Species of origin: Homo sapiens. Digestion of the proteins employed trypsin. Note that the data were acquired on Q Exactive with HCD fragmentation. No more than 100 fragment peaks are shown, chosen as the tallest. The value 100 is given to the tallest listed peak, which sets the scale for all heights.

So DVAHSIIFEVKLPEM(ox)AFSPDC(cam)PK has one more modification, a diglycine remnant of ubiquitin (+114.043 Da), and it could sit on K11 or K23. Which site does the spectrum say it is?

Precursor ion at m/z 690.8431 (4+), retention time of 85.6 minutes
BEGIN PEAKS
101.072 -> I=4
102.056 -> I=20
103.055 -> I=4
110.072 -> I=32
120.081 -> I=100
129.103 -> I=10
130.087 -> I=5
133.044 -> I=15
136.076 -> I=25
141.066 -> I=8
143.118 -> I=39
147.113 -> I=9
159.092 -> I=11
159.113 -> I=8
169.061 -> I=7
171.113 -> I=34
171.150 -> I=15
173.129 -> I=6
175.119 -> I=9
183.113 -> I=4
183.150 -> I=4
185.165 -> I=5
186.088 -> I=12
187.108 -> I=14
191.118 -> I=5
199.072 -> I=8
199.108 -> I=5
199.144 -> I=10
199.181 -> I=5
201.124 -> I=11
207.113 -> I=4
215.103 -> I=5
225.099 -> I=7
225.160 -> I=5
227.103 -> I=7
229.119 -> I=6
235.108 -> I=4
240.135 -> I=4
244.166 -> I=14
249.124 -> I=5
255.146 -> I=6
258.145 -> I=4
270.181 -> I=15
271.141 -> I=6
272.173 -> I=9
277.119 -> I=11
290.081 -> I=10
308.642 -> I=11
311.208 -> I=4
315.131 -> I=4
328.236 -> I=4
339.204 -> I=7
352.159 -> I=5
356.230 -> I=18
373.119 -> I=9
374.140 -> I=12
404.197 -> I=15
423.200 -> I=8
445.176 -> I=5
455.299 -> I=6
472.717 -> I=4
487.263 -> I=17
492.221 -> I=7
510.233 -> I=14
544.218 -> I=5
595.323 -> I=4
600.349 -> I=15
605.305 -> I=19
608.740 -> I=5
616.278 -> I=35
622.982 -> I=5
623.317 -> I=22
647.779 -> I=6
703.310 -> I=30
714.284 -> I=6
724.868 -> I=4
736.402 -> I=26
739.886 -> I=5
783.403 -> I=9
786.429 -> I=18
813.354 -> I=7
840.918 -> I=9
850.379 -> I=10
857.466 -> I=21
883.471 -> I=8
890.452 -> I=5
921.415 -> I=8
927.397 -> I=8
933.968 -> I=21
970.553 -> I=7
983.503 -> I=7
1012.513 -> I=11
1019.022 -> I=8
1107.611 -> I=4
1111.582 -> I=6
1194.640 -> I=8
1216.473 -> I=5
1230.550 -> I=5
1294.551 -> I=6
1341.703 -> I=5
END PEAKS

site: K11 | peptide: DVAHSIIFEVK(gg)LPEM(ox)AFSPDC(cam)PK. The modification must be on K11, not on K23, to fit y3 at 404.197, y5 at 616.278 and y6 at 703.310.

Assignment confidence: almost certain
Ion assignments: immonium E at 102.06, immonium H at 110.07, immonium F at 120.08, y1-H2O at 129.10, y1-NH3 at 130.09, immonium C(cam) at 133.04, y1 at 147.11, a2 at 187.11, b2 at 215.10, y2 at 244.17, a3 at 258.15, y5^2 at 308.64, y6^2 at 352.16, int. PDC(cam) at 373.12, int. PEM(ox) at 374.14, y3 at 404.20, b4 at 423.20, int. PEM(ox)A at 445.18, int. VK(gg)L at 455.30, b5-H2O at 492.22, b5 at 510.23, a6 at 595.32, b6-H2O at 605.31, y5 at 616.28, b6 at 623.32, y11^2 at 647.78, y6 at 703.31, b7 at 736.40, y7 at 850.38, b8 at 883.47, y8 at 921.42, b9 at 1012.51, b10 at 1111.58, y11-CH4SO at 1230.55, y11 at 1294.55
Further peaks fit a co-eluting peptide: ANEFHDVNC(cam)EVVAVSVDSHFSHLAWINTPR, 5+, precursor 690.93. Ions: y1 at 175.12, b2 at 186.09, y2 at 272.17, b3 at 315.13, y4 at 487.26, y5 at 600.35, b6 at 714.28, y6 at 786.43, b7 at 813.35, y7 at 857.47, b8 at 927.40, y8 at 970.55, y9 at 1107.61, y10 at 1194.64, b10 at 1216.47, y11 at 1341.70